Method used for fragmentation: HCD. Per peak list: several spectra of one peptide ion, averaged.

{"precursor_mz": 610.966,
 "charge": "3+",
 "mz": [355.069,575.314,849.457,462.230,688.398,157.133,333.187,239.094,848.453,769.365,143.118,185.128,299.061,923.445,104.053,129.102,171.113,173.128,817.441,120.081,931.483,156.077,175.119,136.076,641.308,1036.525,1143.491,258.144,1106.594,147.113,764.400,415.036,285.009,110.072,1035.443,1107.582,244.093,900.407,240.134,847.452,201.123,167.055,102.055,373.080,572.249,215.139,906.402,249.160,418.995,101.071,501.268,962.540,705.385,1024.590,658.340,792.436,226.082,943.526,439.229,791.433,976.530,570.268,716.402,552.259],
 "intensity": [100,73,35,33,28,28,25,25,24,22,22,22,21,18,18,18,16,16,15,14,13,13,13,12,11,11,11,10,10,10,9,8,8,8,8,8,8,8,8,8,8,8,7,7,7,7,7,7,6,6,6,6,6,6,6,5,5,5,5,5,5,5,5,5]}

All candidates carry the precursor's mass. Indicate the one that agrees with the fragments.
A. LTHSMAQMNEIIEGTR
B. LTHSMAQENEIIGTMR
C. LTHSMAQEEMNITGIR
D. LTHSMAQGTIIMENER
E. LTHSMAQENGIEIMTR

Answer: A, LTHSMAQMNEIIEGTR. Compare the matched b and y ions: 15 for A, 6 for B, 6 for C, 6 for D and 6 for E.

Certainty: 0.99
Annotated peaks: 575.314 = y5; 462.230 = y4; 688.398 = y6; 333.187 = y3; 769.365 = b7; 104.053 = imm M; 817.441 = y7; 931.483 = y8; 175.119 = y1; 641.308 = b6; 1143.491 = b10; 110.072 = imm H; 900.407 = b8; 102.055 = imm E; 572.249 = b10++; 215.139 = b2; 101.071 = imm Q; 439.229 = b4; 570.268 = b5; 552.259 = b5-H2O